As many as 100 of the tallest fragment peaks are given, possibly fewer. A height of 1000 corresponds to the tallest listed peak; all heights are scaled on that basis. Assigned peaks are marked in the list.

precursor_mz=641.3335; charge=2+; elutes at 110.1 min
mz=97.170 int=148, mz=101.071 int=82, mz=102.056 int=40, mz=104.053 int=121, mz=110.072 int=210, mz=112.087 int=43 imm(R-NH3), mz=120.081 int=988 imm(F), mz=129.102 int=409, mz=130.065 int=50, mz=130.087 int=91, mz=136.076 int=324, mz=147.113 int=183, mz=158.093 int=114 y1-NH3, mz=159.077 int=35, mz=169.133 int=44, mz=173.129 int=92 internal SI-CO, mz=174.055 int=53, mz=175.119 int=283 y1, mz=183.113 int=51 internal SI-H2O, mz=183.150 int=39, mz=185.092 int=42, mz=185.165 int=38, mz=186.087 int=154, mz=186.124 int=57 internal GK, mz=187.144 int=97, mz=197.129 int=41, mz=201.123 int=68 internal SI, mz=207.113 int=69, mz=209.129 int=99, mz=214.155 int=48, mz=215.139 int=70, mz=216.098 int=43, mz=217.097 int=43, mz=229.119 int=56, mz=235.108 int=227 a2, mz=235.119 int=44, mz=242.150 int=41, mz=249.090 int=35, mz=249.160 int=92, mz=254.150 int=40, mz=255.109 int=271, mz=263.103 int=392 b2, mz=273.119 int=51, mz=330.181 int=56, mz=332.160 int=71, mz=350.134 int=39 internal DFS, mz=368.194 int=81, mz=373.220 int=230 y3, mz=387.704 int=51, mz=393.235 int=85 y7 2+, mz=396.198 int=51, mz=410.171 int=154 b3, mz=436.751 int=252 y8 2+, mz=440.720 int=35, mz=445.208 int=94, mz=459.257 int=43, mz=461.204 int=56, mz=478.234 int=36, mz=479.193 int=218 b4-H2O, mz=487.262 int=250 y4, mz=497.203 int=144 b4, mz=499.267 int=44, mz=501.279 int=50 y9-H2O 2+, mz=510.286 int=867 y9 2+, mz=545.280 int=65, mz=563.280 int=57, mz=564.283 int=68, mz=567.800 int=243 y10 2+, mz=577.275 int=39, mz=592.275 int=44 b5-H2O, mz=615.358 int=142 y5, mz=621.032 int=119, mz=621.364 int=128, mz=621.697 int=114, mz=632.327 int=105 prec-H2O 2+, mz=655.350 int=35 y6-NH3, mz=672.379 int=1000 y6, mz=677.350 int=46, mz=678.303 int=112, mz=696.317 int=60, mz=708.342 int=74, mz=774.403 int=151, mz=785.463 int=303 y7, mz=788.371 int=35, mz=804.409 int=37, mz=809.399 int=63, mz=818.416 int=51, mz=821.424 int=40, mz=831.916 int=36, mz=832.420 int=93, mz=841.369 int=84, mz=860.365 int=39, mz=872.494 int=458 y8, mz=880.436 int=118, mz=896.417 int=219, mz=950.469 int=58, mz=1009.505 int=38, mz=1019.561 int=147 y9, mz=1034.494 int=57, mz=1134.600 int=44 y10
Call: FDFSIGKNPTR (99%)
Chemical formula: C58H88N16O17
Precursor mass error: +0.9 ppm
Bond coverage: 9 of 10
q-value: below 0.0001

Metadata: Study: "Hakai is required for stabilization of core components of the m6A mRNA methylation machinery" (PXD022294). The specimen is from Drosophila melanogaster. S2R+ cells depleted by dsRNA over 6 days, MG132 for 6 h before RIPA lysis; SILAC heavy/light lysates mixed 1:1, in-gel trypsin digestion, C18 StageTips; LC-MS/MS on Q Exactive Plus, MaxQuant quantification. Recorded for this sample: strain: S2R+; material: cells; genotype: control knockdown (lacZ dsRNA). Digest: trypsin. Acquired on Q Exactive Plus with HCD.